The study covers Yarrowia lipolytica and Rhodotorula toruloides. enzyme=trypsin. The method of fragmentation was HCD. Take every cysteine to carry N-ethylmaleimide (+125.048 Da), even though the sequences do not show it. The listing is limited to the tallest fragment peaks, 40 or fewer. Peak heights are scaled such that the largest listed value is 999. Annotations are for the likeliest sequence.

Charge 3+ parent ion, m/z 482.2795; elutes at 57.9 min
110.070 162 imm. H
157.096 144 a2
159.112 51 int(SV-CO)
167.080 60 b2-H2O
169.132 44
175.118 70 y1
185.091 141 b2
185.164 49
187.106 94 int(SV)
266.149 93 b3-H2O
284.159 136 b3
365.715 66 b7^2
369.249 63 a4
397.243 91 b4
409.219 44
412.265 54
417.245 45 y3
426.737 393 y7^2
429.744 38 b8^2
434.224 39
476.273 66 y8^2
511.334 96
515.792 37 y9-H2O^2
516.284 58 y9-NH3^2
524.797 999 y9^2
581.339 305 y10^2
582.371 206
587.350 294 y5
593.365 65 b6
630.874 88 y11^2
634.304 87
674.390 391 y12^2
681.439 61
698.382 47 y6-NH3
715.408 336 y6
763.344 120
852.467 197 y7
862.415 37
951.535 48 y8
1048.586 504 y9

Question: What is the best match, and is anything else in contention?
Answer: PSVIPVHQGILER
Estimated confidence: 99%
Could also be: none

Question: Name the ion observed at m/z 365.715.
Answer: The peak at m/z 365.715 is b7^2: the first 7 residues (PSVIPVH), charge 2+.

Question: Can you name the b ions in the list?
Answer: b2, b3, b4, b6, b7 and b8.

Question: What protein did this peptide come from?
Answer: PH domain containing protein (Rt10032_c25g6774, A0A511KQV2, Rhodotorula toruloides), residues 309 to 321; the same sequence is also encoded elsewhere (other genes: 3).